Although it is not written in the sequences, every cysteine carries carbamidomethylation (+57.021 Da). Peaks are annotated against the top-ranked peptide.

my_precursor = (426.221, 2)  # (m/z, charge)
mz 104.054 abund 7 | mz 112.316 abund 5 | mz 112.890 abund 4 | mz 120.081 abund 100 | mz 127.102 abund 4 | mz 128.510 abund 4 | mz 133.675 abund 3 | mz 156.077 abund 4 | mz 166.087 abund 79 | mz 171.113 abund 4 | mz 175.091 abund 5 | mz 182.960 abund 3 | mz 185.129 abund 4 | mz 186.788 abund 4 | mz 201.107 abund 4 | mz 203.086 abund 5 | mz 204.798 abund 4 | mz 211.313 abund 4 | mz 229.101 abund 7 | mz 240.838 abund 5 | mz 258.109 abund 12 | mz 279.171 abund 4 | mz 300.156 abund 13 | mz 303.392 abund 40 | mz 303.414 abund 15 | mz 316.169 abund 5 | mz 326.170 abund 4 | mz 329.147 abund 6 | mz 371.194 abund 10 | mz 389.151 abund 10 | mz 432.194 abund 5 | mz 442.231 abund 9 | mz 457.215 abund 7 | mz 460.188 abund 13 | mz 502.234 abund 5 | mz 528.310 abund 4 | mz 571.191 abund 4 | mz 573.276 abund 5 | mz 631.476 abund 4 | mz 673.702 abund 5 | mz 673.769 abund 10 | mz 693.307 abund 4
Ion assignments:
166.087: y1
279.171: y2
203.086: b2
316.169: b3
502.234: b5
573.276: b6
175.091: a2
185.129: int. AL
258.109: int. DAA
300.156: int. ALD
371.194: int. ALDA
104.054: imm M
120.081: imm F
Candidates:
1. MALDAALF, almost certain
Modified residues: none | Molecular formula: C39H62N8O11S | Intensity explained: 56% | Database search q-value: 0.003 | Source protein: aldehyde dehydrogenase (NAD(+)) (Aldh7A1, Q8SXQ1) | Location: 310-317 | Species: Drosophila melanogaster | Specificity: one end was not made by the enzyme | Stretches of unproven order: M1-A2, D4-A5

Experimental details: Source organism: Drosophila melanogaster. Cleavage enzyme: trypsin. Acquired with HCD fragmentation.